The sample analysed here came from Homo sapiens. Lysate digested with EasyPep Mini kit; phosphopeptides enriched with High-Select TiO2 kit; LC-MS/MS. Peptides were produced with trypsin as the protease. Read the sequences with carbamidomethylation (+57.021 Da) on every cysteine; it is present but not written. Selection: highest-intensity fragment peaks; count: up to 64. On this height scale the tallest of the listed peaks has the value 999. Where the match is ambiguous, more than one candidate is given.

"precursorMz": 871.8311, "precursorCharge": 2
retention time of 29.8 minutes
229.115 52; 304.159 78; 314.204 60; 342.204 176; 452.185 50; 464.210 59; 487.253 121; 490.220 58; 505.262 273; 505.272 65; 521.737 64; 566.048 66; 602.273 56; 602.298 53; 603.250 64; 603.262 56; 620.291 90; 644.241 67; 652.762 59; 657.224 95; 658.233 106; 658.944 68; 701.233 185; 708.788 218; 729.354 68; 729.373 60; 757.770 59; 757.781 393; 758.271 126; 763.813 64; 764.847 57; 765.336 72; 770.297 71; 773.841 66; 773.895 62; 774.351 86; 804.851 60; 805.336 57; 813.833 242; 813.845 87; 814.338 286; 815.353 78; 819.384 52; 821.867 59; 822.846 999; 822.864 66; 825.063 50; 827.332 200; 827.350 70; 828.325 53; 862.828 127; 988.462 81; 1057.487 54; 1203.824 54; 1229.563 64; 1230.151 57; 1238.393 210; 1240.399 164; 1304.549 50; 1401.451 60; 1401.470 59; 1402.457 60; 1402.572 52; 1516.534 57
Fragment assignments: 229.115 b2, 304.159 y2, 314.204 a3, 342.204 b3, 487.253 b4-H2O, 490.220 y4, 505.262 b4, 602.273 b5-H2O, 620.291 b5, 657.224 y5, 701.233 y11++, 708.788 y12-H3PO4++, 729.354 y7-H3PO4, 757.781 y12++, 770.297 y6, 822.846 p-H3PO4++, 827.332 y7, 862.828 p-H2O++, 988.462 b9-H3PO4, 1238.393 y10, 1401.470 y11
Candidates:
* EVLYDS[+79.9663]EGLS[+79.9663]GEER (0.99)
PTMs: phosphorylation on S6 and phosphorylation on S10; Theoretical neutral mass: 1741.6485 Da; Precursor error: -0.5 ppm; Bond coverage: 9 of 13; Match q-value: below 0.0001; Protein: Splicing factor, arginine/serine-rich 19 (SCAF1, Q9H7N4); Stretches of unproven order: E1-V2, S6-E7, G11-E12, E13-R14